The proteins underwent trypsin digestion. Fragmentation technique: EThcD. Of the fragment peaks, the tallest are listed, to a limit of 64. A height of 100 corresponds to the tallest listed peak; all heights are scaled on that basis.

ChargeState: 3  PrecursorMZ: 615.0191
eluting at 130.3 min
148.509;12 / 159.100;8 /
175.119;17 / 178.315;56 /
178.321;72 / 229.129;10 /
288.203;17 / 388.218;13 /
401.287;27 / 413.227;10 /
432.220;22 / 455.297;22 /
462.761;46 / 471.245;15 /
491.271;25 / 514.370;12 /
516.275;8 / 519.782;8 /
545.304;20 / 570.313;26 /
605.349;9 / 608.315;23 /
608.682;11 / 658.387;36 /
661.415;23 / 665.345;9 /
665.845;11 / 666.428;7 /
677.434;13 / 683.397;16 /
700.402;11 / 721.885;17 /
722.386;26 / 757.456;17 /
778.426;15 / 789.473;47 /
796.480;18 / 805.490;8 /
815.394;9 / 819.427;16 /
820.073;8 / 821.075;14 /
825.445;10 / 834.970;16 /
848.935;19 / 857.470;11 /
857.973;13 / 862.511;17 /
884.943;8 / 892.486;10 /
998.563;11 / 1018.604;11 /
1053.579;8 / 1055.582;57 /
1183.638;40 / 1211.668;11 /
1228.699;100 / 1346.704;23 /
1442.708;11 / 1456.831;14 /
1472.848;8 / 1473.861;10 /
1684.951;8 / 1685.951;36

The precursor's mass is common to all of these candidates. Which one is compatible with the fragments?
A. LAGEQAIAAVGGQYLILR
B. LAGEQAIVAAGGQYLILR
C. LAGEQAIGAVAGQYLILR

A. Looking at matched b, y, c and z ions, we get 23 for A, 21 for B and 21 for C.

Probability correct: 99%
Fragment matches: y1 (175.119); y2 (288.203); y3 (401.287); y4 (514.370); y5 (677.434); y6 (805.490); y7 (862.511); y9 (1018.604); y14 (1472.848); z1 (159.100); z5 (661.415); z6 (789.473); z14 (1456.831); z17++ (857.470); b9 (825.445); c4 (388.218); c5 (516.275); c7 (700.402); c11 (998.563); c12 (1055.582); c13 (1183.638); c14 (1346.704); c17 (1685.951); c17-H (1684.951); z17++ M+1 (857.973); y14 M+1 (1473.861)